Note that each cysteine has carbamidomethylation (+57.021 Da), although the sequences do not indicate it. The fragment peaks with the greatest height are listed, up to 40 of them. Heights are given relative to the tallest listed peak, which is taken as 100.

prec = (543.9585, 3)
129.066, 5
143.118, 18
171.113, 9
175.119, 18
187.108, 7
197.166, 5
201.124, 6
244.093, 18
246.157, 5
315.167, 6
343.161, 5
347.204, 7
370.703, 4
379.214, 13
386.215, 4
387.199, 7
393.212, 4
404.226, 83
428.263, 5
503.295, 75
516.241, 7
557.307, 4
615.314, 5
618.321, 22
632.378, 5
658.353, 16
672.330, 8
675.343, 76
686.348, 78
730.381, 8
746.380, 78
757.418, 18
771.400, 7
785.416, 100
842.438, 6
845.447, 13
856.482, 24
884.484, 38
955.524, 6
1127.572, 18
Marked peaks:
| m/z | ion |
|---|---|
| 129.066 | internal AG |
| 143.118 | a2 |
| 171.113 | b2 |
| 175.119 | y1 |
| 244.093 | internal AGD |
| 246.157 | y2 |
| 343.161 | internal VAGD |
| 347.204 | y3 |
| 386.215 | y4-18 |
| 387.199 | y4-17 |
| 393.212 | b7^2 |
| 404.226 | y4 |
| 428.263 | b4 |
| 503.295 | y5 |
| 516.241 | internal TREE |
| 557.307 | b5 |
| 618.321 | y6 |
| 658.353 | a6 |
| 675.343 | y7 |
| 686.348 | b6 |
| 730.381 | y14^2 |
| 746.380 | y8 |
| 757.418 | a7 |
| 785.416 | b7 |
| 845.447 | y9 |
| 884.484 | b8 |
| 955.524 | b9 |
| 1127.572 | b11 |
Top candidate: GITREEVVAGDVGTAR
Confidence in the match: high, 99%
Mods: none
Cleavages seen: 13 of 15
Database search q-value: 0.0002
Residues whose order the peaks leave open: G1-I2, T3-R4

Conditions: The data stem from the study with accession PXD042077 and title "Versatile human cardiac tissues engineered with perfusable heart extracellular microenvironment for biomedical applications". Sample source (organism): Sus scrofa domesticus. Proteins were subjected to digestion with trypsin. The fragmentation method was HCD, and the measurements were made on Q Exactive HF.